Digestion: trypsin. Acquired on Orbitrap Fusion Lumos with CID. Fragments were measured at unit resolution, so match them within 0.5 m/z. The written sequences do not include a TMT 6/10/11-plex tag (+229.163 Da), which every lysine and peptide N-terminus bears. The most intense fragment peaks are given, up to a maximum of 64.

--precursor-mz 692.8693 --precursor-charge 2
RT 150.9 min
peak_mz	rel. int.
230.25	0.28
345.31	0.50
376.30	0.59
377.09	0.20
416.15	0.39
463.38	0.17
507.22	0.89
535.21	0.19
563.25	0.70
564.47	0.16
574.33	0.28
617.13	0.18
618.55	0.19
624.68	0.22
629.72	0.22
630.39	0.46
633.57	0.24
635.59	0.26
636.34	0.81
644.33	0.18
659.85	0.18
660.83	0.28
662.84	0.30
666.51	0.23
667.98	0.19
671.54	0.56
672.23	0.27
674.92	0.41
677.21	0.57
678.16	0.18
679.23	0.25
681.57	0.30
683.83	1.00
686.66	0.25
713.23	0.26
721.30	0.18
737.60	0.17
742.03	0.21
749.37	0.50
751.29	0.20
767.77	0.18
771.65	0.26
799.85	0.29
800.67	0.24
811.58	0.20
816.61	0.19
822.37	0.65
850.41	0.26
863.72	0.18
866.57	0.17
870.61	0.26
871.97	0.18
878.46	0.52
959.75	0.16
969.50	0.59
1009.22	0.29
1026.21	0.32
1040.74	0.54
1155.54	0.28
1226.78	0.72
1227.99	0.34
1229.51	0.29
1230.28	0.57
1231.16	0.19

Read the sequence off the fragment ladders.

From precursor m/z 692.8693 and charge 2+, the neutral mass comes to 1383.724 Da.

y-ion series, C-terminus onward, starting at 19.018 (water plus a proton):
y1 376.30: +357.28 = K(+229.16)
y2 507.22: +130.92 = M
y3 636.34: +129.12 = E
y4 822.37: +186.03 = W
y5 969.50: +147.13 = F
From the final y ion to the whole peptide (MH+): 415.23 = a gap (could be W, or A + D, or E + G, or S + V, after taking off the terminal +229.16, in either order)

b series, read from the N-terminus, beginning at a proton (1.007):
b1 345.31: +344.30 = D with the terminal +229.16
b2 416.15: +70.84 = A
b3 563.25: +147.10 = F
b4 749.37: +186.12 = W
b5 878.46: +129.09 = E
Beyond the last b ion, up to the whole peptide (MH+, less water): 488.26 = a gap (could be K(+229.16) + M, in either order)

So the match is DAFWEMK, and its mass works out to 1383.726 Da.

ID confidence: 99%
Peak labels:
p-H2O 2+: 683.83
y2: 507.22
y3: 636.34
b3: 563.25
y4: 822.37
y5: 969.50
y1: 376.30
b5: 878.46
b4: 749.37
b1: 345.31
b2: 416.15
a5: 850.41
a3: 535.21